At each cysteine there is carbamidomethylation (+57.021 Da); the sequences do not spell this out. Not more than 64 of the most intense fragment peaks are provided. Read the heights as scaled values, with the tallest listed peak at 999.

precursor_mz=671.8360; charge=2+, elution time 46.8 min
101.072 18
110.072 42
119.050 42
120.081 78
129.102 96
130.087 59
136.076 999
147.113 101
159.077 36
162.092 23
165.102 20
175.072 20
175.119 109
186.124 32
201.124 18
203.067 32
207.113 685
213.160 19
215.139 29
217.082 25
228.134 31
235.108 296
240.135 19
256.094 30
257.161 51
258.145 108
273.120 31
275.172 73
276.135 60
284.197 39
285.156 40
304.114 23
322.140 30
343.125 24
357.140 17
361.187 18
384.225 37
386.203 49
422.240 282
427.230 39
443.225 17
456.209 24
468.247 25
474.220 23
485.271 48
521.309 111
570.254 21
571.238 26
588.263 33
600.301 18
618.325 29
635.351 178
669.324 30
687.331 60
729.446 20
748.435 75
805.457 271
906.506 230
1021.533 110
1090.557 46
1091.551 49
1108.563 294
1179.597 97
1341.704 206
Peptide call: YASDTGLNVFQK
P(correct): 0.99
Modifications: none
Matched intensity: 81%
Bond coverage: 11 of 11
Protein match: Periplasmic binding protein domain-containing protein (TPHV1_210032, A0A0B7GT29)
Order not shown by the fragments: none
Peak assignments: 101.072 -> imm(Q), 120.081 -> imm(F), 129.102 -> y1-H2O, 130.087 -> y1-NH3, 136.076 -> imm(Y), 147.113 -> y1, 159.077 -> int. AS, 175.072 -> int. SD-CO, 203.067 -> int. SD, 207.113 -> a2, 217.082 -> int. DT, 228.134 -> int. LN, 235.108 -> b2, 257.161 -> y2-H2O, 258.145 -> y2-NH3, 275.172 -> y2, 276.135 -> int. FQ, 285.156 -> int. GLN, 304.114 -> int. SDT, 322.140 -> b3, 361.187 -> int. NVF, 384.225 -> int. GLNV, 386.203 -> int. TGLN, 422.240 -> y3, 521.309 -> y4, 618.325 -> y5-NH3, 635.351 -> y5, 748.435 -> y6, 805.457 -> y7, 906.506 -> y8, 1021.533 -> y9, 1090.557 -> y10-H2O, 1091.551 -> y10-H2O 13C, 1108.563 -> y10, 1179.597 -> y11

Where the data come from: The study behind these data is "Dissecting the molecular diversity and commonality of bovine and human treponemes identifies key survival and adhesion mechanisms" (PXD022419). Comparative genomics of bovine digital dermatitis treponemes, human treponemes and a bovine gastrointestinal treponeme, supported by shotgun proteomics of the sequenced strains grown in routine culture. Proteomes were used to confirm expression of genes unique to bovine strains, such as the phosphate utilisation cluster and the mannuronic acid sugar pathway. Cleavage enzyme: trypsin. Run on Q Exactive.